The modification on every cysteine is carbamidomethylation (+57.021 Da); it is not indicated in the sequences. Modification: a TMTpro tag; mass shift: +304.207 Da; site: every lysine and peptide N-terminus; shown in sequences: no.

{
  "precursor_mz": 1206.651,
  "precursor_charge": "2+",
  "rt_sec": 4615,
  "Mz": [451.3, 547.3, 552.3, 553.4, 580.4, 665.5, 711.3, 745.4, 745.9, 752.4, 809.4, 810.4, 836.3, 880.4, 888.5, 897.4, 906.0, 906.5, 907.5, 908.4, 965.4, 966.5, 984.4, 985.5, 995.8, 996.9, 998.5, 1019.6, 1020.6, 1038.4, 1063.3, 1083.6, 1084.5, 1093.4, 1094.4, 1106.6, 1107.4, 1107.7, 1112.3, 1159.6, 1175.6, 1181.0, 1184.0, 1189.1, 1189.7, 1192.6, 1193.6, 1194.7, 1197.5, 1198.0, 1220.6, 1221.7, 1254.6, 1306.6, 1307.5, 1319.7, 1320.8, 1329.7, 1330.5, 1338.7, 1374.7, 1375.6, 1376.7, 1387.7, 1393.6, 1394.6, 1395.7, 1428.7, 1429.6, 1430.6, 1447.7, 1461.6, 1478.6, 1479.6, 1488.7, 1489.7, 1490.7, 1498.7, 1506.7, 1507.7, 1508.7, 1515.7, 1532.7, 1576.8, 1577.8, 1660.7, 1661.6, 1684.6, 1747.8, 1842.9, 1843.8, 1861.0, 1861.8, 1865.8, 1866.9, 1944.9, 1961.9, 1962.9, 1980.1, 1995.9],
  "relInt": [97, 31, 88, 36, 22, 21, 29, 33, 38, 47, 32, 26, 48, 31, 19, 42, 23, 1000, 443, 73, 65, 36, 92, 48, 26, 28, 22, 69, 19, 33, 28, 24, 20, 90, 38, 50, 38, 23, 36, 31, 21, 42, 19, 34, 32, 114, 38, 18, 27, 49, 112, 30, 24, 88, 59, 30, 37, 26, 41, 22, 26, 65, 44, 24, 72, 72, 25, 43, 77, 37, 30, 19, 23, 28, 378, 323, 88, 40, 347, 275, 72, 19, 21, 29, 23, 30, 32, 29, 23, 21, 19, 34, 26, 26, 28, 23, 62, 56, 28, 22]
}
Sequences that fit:
- EICEEQVNSLPGSITK, very strong, 99%
Modifications: only the fixed ones; Calculated mass: 2411.2863 Da; Share of listed intensity explained: 73%; Cleavages seen: 13 of 15; Residues whose order the peaks leave open: E1-I2, C3-E4
Peaks accounted for: 451.3 = y1 | 547.3 = b2 | 552.3 = y2 | 553.4 = y2 M+1 | 665.5 = y3 | 752.4 = y4 | 809.4 = y5 | 836.3 = b4 | 888.5 = y6-H2O | 906.5 = y6 | 907.5 = y6 M+1 | 965.4 = b5 | 966.5 = b5 M+1 | 1019.6 = y7 | 1020.6 = y7 M+1 | 1093.4 = b6 | 1094.4 = b6 M+1 | 1106.6 = y8 | 1107.4 = y8 M+1 | 1175.6 = b7-NH3 | 1192.6 = b7 | 1193.6 = b7 M+1 | 1220.6 = y9 | 1221.7 = y9 M+1 | 1306.6 = b8 | 1307.5 = b8 M+1 | 1319.7 = y10 | 1375.6 = b9-H2O | 1393.6 = b9 | 1394.6 = b9 M+1 | 1447.7 = y11 | 1488.7 = b10-H2O | 1489.7 = b10-H2O M+1 | 1506.7 = b10 | 1507.7 = b10 M+1 | 1576.8 = y12 | 1577.8 = y12 M+1 | 1660.7 = b12 | 1661.6 = b12 M+1 | 1747.8 = b13 | 1842.9 = b14-H2O | 1861.0 = b14 | 1861.8 = b14 M+1 | 1865.8 = y14 | 1866.9 = y14 M+1 | 1944.9 = b15-NH3 | 1961.9 = b15 | 1962.9 = b15 M+1

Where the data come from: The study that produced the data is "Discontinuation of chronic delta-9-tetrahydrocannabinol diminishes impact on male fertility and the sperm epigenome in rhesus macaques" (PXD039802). In terms of species, the sample is from Macaca mulatta. enzyme=trypsin. Recorded on Orbitrap Fusion. Low-resolution MS/MS; allow 0.5 m/z on fragment masses.